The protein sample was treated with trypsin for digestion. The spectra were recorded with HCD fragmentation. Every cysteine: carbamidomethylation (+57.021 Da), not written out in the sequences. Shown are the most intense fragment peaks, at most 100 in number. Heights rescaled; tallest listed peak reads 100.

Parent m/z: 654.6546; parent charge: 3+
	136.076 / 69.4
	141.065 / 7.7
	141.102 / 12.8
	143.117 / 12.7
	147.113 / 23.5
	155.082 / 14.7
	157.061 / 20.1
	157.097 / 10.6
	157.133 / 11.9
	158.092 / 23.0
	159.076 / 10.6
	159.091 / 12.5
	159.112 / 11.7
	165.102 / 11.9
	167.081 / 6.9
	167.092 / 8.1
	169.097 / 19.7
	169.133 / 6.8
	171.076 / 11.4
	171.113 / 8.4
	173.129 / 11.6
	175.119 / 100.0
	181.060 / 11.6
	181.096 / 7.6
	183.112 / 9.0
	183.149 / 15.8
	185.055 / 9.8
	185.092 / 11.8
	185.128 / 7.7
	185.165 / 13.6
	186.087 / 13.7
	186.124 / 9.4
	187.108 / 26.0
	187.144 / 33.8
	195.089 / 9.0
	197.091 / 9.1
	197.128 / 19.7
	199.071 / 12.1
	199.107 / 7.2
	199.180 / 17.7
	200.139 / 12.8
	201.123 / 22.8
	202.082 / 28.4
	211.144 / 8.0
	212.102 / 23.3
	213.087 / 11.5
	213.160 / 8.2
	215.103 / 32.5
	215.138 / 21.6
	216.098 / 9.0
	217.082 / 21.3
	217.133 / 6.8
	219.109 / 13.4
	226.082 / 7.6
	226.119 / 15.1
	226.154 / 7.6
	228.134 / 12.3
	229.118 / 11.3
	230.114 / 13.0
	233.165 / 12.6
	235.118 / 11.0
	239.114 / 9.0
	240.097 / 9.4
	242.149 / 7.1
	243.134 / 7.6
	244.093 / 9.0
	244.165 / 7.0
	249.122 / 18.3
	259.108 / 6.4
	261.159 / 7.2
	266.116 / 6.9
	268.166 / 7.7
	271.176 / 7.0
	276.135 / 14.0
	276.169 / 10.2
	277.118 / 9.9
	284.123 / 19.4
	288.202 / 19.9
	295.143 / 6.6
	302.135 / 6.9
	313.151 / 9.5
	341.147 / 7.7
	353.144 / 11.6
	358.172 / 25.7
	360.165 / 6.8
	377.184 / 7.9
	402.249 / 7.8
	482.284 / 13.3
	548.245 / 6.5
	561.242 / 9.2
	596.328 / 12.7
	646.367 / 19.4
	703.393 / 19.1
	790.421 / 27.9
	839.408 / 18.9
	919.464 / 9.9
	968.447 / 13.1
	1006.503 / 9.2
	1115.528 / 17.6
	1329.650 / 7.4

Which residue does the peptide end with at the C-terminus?
R = arginine.

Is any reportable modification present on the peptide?
The answer is no.

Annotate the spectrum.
{"y1 +R": 175.119, "y2 +I": 288.202, "y4 +GH": 482.284, "y5 +N": 596.328, "y7 +NE": 839.408, "y8 +E": 968.447, "y9 +F": 1115.528, "y11 +TL": 1329.650, "b2 +SN": 202.082, "y1-17": 158.092, "y2-17": 271.176, "b2-17": 185.055}

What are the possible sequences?
SNRFQTLFENENGHIR
Confidence in the match: 99%

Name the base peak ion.
Peak at m/z 175.119, assigned y1: the last residue (R), charge 1+.

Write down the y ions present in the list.
y1, y2, y4, y5, y7, y8, y9 and y11.